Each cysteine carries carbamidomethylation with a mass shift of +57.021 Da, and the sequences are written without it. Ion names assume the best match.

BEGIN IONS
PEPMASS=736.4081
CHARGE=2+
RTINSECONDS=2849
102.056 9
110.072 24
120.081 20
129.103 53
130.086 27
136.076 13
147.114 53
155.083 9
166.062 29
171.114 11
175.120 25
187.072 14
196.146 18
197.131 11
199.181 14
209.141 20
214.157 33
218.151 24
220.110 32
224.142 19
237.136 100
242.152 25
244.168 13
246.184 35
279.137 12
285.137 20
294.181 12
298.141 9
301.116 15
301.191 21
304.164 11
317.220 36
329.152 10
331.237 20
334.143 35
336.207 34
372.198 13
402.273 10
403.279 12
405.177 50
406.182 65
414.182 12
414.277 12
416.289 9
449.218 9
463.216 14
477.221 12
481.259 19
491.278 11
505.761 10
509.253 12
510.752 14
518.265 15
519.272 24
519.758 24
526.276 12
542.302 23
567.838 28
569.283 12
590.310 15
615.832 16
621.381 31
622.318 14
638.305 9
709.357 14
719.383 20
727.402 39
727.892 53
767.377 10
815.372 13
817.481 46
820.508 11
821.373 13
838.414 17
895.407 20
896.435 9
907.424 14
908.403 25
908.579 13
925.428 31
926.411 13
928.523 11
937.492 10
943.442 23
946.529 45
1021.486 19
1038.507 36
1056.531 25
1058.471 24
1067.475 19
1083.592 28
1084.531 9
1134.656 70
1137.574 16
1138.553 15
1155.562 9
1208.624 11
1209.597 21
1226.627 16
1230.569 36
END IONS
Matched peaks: 129.103 y1-H2O; 727.892 prec-NH3^2+; 147.114 y1; 817.481 y9; 946.529 y10; 727.402 prec-H2O^2+; 317.220 y3; 1038.507 b10-H2O; 246.184 y2; 214.157 a2; 925.428 b9-H2O; 1083.592 y11; 130.086 y1-NH3; 242.152 b2; 1056.531 b10; 110.072 imm H; 519.758 b10-H2O^2+; 943.442 b9; 542.302 y11^2+; 1209.597 b12-NH3; 120.081 imm F; 224.142 b2-H2O; 1226.627 b12; 615.832 y12^2+; 1137.574 b11-H2O; 1138.553 b11-NH3; 463.216 b9-H2O^2+; 926.411 b9-NH3; 372.198 b3-NH3; 569.283 b11-H2O^2+; 509.253 b4-NH3; 526.276 b4; 414.182 internal-FHE; 1208.624 b12-H2O; 928.523 y10-H2O; 416.289 y4; 102.056 imm E; 638.305 b5-NH3
Suggested sequence: QIFHEGGSSIVAVK
Estimated confidence: confident
Next best: -
Mods: none; Elemental formula: C66H106N18O20; Error: +12.6 ppm; Share of listed intensity explained: 42%; Cleavages seen: 9 of 13; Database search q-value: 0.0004; Residues whose order the peaks leave open: Q1-I2, G6-S9

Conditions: The peptides result from digestion with trypsin. Instrument = Orbitrap Fusion Lumos; fragmentation = HCD.